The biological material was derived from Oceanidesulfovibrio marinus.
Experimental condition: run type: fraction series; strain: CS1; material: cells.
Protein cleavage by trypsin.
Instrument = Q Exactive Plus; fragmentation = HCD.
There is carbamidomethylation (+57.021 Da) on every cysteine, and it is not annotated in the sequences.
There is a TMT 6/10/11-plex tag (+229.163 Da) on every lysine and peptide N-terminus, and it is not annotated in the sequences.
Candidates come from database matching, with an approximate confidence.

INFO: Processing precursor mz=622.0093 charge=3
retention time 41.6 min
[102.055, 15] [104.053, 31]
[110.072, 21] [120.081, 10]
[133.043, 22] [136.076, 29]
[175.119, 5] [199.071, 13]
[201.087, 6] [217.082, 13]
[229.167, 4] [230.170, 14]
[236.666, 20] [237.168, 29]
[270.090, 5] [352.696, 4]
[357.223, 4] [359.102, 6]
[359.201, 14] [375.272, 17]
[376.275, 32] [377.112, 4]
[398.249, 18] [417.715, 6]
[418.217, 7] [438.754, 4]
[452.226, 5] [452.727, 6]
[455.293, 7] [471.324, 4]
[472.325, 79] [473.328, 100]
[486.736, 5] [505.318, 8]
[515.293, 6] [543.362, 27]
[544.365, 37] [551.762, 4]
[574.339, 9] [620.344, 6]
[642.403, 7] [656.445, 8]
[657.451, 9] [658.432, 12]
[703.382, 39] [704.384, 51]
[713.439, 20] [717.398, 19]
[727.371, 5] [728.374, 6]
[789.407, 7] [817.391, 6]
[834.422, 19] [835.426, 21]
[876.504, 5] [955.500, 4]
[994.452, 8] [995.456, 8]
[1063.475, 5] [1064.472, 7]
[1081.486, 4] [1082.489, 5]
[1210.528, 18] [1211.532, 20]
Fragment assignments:
376.275  y1
136.076  immonium Y
713.439  b5
717.398  y4
102.055  immonium E
230.170  cleaved tag
359.201  y4++
505.318  y2
642.403  b4
620.344  y3
876.504  b6
Best candidate: DILAAYAEAPDEK
Certainty: 99%
Alternative assignments: none
Mods: only the fixed ones
Matched intensity: 17%
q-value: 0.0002
Source protein: Lysine--tRNA ligase (lysS, A0ABX6NL36)
Location: 45-57
Precursor neutral mass: 1863.006 Da